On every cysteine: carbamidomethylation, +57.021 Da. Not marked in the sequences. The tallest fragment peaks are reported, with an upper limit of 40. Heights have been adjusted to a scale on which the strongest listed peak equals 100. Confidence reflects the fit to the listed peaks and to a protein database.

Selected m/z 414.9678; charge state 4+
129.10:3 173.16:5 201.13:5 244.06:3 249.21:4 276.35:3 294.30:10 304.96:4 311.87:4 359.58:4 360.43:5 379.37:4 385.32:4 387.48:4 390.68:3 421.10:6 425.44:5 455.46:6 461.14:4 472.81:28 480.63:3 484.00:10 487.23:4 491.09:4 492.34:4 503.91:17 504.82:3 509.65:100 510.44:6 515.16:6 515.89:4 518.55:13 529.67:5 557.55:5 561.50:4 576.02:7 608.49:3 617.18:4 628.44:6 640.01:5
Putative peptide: IQHQDWLQGKEFK
Confidence: 99%
PTMs: none | Formula: C76H113N21O21 | Calculated monoisotopic mass: 1655.8420 Da | Precursor error: +0.1 ppm | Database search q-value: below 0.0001 | Order not shown by the fragments: I1-Q2, Q4-D5, L7-Q8, G9-E11, F12-K13
Peak annotations:
294.30 y2
425.44 y7++
472.81 y11+++
518.55 y8++
608.49 y5
640.01 y10++

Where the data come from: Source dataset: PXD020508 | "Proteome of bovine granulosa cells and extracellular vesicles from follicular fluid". The sample was prepared from Bos taurus. Recorded for this sample: material: follicular fluid extracellular vesicles; setting: small antral follicles 3-6 mm; extract: SDS-PAGE 10 bands, in-gel trypsin digest. The digesting enzyme was trypsin. Instrument | LTQ Orbitrap Velos. The fragment scans are low resolution (about ±0.5 m/z).